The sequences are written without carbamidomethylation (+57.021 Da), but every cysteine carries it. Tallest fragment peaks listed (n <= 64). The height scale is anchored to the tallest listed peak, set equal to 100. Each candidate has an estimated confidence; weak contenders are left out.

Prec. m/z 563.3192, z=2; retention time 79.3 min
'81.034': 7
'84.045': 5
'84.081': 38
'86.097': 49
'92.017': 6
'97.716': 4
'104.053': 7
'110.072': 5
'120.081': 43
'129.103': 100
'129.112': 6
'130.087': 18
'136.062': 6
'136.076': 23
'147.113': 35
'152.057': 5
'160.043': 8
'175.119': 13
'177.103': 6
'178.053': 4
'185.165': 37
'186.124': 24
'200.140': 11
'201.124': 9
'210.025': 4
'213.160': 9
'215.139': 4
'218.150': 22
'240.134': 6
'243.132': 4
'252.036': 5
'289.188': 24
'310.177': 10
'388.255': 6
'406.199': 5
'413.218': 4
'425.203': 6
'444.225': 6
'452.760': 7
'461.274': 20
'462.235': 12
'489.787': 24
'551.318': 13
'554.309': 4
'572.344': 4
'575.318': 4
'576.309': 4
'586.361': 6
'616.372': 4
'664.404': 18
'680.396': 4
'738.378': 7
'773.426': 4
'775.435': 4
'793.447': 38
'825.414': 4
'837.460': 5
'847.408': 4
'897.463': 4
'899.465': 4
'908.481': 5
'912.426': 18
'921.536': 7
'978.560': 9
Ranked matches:
- FGKEIYVAAK: 0.99
PTMs: none
Calculated mass: 1124.6230 Da
Precursor mass error: +0.8 ppm
From protein: Probable transcriptional regulatory protein SAV0669 (SAV0669, P67181)
Position in protein: 26-35
Species: Staphylococcus aureus
Measured neutral mass: 1124.624 Da
Residues whose order the peaks leave open: none
Matched peaks: 129.103 (y1-H2O); 86.097 (immonium L/I); 120.081 (immonium F); 84.081 (immonium K-NH3); 793.447 (y7); 147.113 (y1); 489.787 (y9++); 186.124 (int GK); 289.188 (y3); 136.076 (immonium Y); 218.150 (y2); 461.274 (y8++); 664.404 (y6); 130.087 (y1-NH3); 551.318 (y5); 462.235 (b4); 200.140 (y2-H2O); 201.124 (y2-NH3); 978.560 (y9); 738.378 (b6); 452.760 (y8-NH3++); 921.536 (y8); 388.255 (y4); 444.225 (b4-H2O); 177.103 (a2); 406.199 (int EIY); 84.045 (immonium E-H2O); 908.481 (b8); 837.460 (b7); 243.132 (int EI); 775.435 (y7-H2O); 554.309 (precursor-H2O++); 575.318 (b5); 215.139 (int EI-CO)

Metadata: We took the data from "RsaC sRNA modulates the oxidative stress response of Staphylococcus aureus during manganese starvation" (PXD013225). The sample derives from Staphylococcus aureus. The study examines how the atypical small RNA RsaC of Staphylococcus aureus controls the oxidative stress response, manganese import and nutritional immunity. Label-free proteomics compared cytoplasmic proteins of tested strains grown for 6 h in BHI or in manganese-depleted (chelex-treated) BHI with or without added MnCl2. Cytoplasmic protein extracts from cells grown 6 h, trypsin digestion, label-free spectral count nanoLC-MS/MS (TripleTOF 5600 or Q Exactive), in triplicate. Recorded for this sample: material: cytoplasmic proteins; method: label-free nanoLC-MS/MS. The digest was prepared with trypsin.